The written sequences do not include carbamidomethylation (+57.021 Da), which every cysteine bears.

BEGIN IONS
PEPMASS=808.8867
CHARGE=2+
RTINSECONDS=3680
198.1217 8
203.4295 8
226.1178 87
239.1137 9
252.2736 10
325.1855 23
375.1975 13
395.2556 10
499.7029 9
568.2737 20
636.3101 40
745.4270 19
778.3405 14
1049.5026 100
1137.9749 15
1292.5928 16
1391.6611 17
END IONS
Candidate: PQVQDPSTQGFGGGGGK
Reliability: 90%
Mods: none; Elemental formula: C68H105N21O25; Theoretical neutral mass: 1615.7590 Da; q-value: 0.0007; Measured neutral mass: 1615.759 Da; Order not fixed by the main ion series: P1-Q2, Q4-D5, P6-Q9, G10-G12, G13-K17
Ion assignments:
* 375.1975 = y5
* 636.3101 = y8
* 1049.5026 = y12
* 1292.5928 = y14
* 1391.6611 = y15
* 226.1178 = b2
* 325.1855 = b3
* 568.2737 = b5
* 198.1217 = a2

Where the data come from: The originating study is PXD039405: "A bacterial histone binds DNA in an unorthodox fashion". Sample details: organism: Bdellovibrio bacteriovorus; material: cells; extract: whole cell extract; method: Q Exactive, HCD, 120 min gradient. Digestion enzyme: trypsin. MS2 fragmentation method: HCD.